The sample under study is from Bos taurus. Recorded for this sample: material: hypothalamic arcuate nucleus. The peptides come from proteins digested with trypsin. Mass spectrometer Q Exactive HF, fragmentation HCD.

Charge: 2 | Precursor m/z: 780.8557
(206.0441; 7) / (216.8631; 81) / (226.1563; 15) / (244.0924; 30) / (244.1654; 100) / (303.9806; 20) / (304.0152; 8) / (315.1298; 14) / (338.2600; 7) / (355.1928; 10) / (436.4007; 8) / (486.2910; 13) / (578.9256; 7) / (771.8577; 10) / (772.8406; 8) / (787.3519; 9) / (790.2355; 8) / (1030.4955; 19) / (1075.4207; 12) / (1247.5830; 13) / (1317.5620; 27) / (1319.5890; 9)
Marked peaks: 226.1563 -> y2-H2O, 244.0924 -> b2, 244.1654 -> y2, 315.1298 -> b3, 355.1928 -> y3-H2O, 486.2910 -> y4, 771.8577 -> p-H2O 2+, 1030.4955 -> y9, 1075.4207 -> b10
Candidate peptides:
* DQASEGKDEDLEPK [0.90]
Explained intensity: 51%; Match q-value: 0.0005; Protein match: Microtubule associated protein 1A (MAP1A, A0A3Q1M9Z4); Organism: Bos taurus